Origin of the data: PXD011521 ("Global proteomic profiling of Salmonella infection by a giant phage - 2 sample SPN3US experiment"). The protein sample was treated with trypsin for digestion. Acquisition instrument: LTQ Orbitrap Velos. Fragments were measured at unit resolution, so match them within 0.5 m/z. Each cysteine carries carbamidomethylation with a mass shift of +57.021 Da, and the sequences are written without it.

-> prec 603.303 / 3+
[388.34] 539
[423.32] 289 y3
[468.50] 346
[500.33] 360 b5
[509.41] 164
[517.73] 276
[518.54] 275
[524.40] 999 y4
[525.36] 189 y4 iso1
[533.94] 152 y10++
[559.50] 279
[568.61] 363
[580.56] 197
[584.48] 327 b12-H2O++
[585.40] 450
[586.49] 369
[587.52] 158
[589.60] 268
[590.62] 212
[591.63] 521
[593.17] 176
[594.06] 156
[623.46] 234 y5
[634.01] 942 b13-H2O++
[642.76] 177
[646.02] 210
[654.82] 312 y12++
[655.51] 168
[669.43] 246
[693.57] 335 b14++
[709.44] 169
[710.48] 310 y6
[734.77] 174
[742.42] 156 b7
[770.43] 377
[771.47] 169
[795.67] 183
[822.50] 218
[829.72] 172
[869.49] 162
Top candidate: GE[+14.0157]EGILEGVEASVTTFR, probability 20%; else GEE[+14.0157]GILEGVEASVTTFR, probability 20%